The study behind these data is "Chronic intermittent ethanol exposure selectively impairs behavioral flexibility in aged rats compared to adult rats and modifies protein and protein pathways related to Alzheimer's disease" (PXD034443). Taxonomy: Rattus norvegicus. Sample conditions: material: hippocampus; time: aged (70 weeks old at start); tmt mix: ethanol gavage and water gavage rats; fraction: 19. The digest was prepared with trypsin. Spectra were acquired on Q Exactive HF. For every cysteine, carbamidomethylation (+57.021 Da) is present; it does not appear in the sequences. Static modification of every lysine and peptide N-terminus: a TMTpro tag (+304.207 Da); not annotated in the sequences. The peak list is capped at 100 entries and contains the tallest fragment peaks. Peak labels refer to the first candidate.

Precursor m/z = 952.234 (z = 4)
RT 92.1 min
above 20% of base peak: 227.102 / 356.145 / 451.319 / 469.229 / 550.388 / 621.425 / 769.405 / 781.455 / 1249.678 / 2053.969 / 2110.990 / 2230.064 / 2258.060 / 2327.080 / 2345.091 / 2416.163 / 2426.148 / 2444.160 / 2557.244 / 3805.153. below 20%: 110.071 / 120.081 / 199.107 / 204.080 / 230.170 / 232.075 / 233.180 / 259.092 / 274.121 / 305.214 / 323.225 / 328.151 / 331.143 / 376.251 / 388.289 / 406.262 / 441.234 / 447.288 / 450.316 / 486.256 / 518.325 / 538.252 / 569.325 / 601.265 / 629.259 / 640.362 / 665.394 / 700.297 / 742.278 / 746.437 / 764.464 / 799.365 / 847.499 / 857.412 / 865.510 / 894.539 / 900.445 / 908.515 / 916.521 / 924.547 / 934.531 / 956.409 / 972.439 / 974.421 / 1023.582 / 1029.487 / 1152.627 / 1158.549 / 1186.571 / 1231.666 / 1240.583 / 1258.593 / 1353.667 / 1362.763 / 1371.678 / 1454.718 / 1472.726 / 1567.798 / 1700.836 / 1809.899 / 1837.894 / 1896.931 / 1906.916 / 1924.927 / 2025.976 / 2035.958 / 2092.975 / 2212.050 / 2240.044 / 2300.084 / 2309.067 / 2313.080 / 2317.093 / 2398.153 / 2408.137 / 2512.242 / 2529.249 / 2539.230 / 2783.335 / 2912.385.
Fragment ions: b18-H2O 2327.080, b20 2557.244, y1 451.319, b19-H2O 2426.148, y2 550.388, b18 2345.091, y4 781.455, b19 2444.160, int PEE 356.145, b17 2258.060, y3 621.425, b16 2110.990, y8 1249.678, b15 2053.969, int PE 227.102, a19 2416.163, a17 2230.064, b4 769.405, int LPEE 469.229, b14 1924.927, b13 1837.894, b8 1258.593, b6 1029.487, y5 894.539, b20-H2O 2539.230, b8-H2O 1240.583, b5 900.445, int PE-CO 199.107, a20 2529.249, b15-H2O 2035.958, b9-H2O 1353.667, a18 2317.093, b10 1472.726, b9 1371.678, b12 1700.836, Imm-F 120.081, b3 640.362, int PEELCA 700.297, a13 1809.899, Imm-H 110.071, y6 1023.582, b23 2912.385, b17-H2O 2240.044, cleaved tag 305.214, int PEELC 629.259, b1 406.262, b11-H2O 1567.798, a14 1896.931, b10-H2O 1454.718, b14-H2O 1906.916, int CA 232.075, b2 569.325, b16-H2O 2092.975, y8-H2O 1231.666, a15 2025.976, int CA-CO 204.080, b22 2783.335, int LC 274.121, y9 1362.763, int EE 259.092, y7 1152.627, int CAV 331.143
Assignment: TYAEMEQTITLDHSEGFSVLPEELCAVK
Estimated probability: 99%
Also possible: none close
Mods: only the fixed ones
Elemental formula: C155[13C]14H267N35[15N]4O55S2
Monoisotopic mass: 3804.9087 Da
Explained intensity: 85%
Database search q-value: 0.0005
Measured neutral mass: 3804.907 Da
Stretches of unproven order: Q7-T8, L11-D12